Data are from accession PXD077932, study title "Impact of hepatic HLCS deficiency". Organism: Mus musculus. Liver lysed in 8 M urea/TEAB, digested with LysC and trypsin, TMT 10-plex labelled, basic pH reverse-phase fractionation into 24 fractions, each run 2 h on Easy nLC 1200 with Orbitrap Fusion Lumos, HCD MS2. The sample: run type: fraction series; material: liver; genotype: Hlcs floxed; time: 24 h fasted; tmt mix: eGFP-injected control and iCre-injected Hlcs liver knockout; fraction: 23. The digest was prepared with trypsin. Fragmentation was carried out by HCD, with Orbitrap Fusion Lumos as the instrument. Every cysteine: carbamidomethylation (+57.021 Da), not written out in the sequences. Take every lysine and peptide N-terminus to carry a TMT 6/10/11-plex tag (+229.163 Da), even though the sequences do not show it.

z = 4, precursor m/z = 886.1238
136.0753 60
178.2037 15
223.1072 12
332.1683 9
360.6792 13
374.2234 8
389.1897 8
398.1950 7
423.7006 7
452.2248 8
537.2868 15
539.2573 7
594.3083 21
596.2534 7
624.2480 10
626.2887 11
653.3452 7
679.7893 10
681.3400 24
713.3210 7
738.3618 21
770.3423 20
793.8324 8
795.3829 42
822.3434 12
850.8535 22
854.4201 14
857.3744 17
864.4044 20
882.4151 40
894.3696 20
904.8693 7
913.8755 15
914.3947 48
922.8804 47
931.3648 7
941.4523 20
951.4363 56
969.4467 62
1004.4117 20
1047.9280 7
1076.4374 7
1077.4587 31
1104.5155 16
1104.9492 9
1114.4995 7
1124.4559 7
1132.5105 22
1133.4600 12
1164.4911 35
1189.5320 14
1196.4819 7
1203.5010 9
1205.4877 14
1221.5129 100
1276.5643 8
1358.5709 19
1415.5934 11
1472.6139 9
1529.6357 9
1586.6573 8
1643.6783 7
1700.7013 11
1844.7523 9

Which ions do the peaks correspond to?
y4 452.2248; y5 539.2573; y6 626.2887; y7 713.3210; y8 770.3423; y9 857.3744; y10 914.3947; y11 1077.4587; y12 1164.4911; y13 1221.5129; y14 1358.5709; y14^2 679.7893; y15 1415.5934; y16 1472.6139; y17 1529.6357; y18 1586.6573; y18^2 793.8324; y19 1643.6783; y19^2 822.3434; y20 1700.7013; y20^2 850.8535; y21^2 894.3696; y22 1844.7523; y22^2 922.8804; y23^2 1004.4117; y24^2 1047.9280; y25^2 1076.4374; y26^2 1104.9492; y27^2 1133.4600; y29^2 1205.4877; b2 374.2234; b3 537.2868; b4 594.3083; b5 681.3400; b6 738.3618; b7 795.3829; b8 882.4151; b9 969.4467; b10 1132.5105; b11 1189.5320; b12 1276.5643; y13-H2O 1203.5010; y22-H2O^2 913.8755; y27-H2O^2 1124.4559; y29-H2O^2 1196.4819; b8-H2O 864.4044; b9-H2O 951.4363; b10-H2O 1114.4995; a5 653.3452; a8 854.4201; a9 941.4523; a10 1104.5155; immonium Y 136.0753

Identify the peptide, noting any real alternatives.
GSYGSGGSSYGSGGGSYGSGGGGGGHGSYGSGSSSGGYR
Certainty: high
Alternatives: nothing close

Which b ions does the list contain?
b2, b3, b4, b5, b6, b7, b8, b9, b10, b11 and b12.

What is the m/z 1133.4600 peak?
m/z 1133.4600: y27^2, the last 27 residues (GGGSYGSGGGGGGHGSYGSGSSSGGYR), charge 2+.